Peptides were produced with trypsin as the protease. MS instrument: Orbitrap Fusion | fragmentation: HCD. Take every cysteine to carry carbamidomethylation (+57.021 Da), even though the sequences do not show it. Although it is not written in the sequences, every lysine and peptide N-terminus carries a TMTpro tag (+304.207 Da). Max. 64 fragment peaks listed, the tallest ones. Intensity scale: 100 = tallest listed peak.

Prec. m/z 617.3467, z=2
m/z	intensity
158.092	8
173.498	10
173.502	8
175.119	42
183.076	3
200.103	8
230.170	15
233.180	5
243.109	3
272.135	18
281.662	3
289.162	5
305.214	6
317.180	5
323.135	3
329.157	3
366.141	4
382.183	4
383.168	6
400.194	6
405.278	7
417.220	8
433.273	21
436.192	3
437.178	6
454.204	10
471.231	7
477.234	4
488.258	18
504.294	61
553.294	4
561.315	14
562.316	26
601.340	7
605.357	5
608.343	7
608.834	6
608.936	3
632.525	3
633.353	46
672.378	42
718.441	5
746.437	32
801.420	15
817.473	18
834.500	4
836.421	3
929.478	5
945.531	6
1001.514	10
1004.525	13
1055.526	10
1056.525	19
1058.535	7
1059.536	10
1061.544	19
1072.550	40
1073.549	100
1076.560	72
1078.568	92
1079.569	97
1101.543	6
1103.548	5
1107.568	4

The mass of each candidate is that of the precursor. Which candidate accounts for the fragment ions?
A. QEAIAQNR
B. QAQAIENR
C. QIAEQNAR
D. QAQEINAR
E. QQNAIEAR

A - QEAIAQNR.

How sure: very strong
Annotation: y1-NH3+ at 158.092; y1+ at 175.119; y2-NH3+ at 272.135; y2+ at 289.162; tag ion at 305.214; y3-NH3+ at 400.194; a1+ at 405.278; y3+ at 417.220; b1+ at 433.273; y4-NH3+ at 471.231; y4+ at 488.258; b2+ at 562.316; y5+ at 601.340; a3+ at 605.357; precursor-H2O++ at 608.343; precursor-NH3++ at 608.834; b3+ at 633.353; y6+ at 672.378; a4+ at 718.441; b4+ at 746.437; y7+ at 801.420; b5+ at 817.473; b6+ at 945.531